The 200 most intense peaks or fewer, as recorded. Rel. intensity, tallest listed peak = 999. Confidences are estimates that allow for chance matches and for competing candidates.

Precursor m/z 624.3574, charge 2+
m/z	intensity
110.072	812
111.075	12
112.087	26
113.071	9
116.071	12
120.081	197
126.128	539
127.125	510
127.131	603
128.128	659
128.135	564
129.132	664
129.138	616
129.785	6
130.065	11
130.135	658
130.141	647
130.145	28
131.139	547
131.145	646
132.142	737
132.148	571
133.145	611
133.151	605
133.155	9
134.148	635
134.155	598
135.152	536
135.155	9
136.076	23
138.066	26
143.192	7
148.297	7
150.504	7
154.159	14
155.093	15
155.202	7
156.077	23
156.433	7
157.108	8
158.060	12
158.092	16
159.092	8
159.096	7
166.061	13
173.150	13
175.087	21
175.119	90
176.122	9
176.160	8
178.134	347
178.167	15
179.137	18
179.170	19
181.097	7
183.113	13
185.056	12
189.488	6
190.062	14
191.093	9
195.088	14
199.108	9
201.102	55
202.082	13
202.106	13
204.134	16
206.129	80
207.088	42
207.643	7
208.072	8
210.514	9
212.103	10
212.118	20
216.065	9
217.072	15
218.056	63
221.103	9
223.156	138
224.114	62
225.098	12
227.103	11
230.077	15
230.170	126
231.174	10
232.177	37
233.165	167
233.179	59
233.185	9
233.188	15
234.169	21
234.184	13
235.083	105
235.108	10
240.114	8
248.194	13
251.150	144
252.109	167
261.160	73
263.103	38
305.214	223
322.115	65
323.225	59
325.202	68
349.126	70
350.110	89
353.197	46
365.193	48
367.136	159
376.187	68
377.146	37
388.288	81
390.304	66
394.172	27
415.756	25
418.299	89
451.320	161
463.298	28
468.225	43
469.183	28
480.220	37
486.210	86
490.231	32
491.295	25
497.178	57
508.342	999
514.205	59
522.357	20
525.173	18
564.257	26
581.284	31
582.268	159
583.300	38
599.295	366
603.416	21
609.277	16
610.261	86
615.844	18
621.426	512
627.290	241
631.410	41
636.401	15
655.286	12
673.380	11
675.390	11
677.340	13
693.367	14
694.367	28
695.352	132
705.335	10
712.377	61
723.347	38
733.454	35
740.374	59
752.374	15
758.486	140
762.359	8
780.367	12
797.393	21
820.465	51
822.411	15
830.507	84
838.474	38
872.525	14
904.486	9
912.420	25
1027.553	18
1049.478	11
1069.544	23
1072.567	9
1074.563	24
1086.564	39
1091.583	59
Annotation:
451.320  y(1)
508.342  y(2)
621.426  y(3)
758.486  y(4)
872.525  y(5)
261.160  b(2)
376.187  b(3)
490.231  b(4)
627.290  b(5)
740.374  b(6)
797.393  b(7)
603.416  y(3)-18
609.277  b(5)-18
610.261  b(5)-17
723.347  b(6)-17
780.367  b(7)-17
233.165  a(2)
599.295  a(5)
712.377  a(6)
615.844  p-17^2
202.082  DN-28 internal
223.156  HL-28 internal
224.114  NH-28 internal
230.077  DN internal
235.108  FD-28 internal
251.150  HL internal
252.109  NH internal
263.103  FD internal
365.193  NHL internal
367.136  DNH internal
377.146  FDN internal
480.220  DNHL internal
514.205  FDNH internal
110.072  imm H
120.081  imm F
305.214  cleaved tag
126.128  reporter
127.125  reporter
127.131  reporter
128.128  reporter
128.135  reporter
129.132  reporter
129.138  reporter
130.135  reporter
130.141  reporter
130.145  reporter
131.139  reporter
131.145  reporter
132.142  reporter
132.148  reporter
133.145  reporter
133.151  reporter
133.155  reporter
134.148  reporter
134.155  reporter
135.152  reporter
135.155  reporter
111.075  imm H isotope
Plausible peptides:
1. LFDNHLGK[TMTpro], almost certain, 99%
Mass error: +0.6 ppm; Matched intensity: 82%; Bonds covered: 6 of 7; Protein: Myosin-7 (MYH7, P12883); Protein positions: 552-559; Observed mass: 1246.700 Da

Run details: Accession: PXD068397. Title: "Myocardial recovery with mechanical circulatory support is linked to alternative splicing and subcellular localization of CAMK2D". Biological source: Homo sapiens. The enzyme used for digestion was trypsin. MS instrument: Q Exactive HF-X. These are deconvoluted peaks, so an ion of higher charge, the precursor included, can appear at its 1+ m/z.